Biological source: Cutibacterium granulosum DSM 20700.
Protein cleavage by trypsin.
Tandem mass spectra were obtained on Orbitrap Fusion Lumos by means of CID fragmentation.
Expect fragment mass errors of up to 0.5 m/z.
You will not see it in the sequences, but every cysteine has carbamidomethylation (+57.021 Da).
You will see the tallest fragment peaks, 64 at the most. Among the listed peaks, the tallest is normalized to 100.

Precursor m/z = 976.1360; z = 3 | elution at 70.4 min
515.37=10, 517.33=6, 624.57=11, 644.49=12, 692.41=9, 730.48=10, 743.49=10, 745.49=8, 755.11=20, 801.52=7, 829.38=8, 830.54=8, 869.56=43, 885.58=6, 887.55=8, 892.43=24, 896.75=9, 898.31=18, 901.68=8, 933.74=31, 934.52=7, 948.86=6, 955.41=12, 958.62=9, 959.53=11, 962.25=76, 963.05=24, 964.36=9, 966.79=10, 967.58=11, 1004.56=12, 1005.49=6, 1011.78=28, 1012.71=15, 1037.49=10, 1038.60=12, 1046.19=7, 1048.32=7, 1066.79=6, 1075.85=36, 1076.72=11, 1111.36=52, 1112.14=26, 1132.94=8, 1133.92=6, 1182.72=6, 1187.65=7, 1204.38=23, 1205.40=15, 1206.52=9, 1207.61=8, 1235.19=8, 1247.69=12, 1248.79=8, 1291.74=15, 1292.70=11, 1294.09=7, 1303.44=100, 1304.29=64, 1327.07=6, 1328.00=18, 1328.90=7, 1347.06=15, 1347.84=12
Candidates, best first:
#1 M(+15.99)SSPTWAQVGPLFGEREEYWEALAR: very high
Molecular formula: C132H192N34O40S; Monoisotopic mass: 2925.3756 Da; Precursor error: +3.6 ppm; Backbone bonds with an ion: 11 of 24
Peaks accounted for:
745.49,y6
755.11,y12²⁺
869.56,y22³⁺
898.31,y23³⁺
933.74,y15²⁺
962.25,y16²⁺
1004.56,b9
1005.49,b9 isotope
1011.78,y17²⁺
1037.49,y8
1075.85,y18²⁺
1111.36,y19²⁺
1204.38,y20²⁺
1294.09,y22-H2O²⁺
1303.44,y22²⁺
1347.06,y23²⁺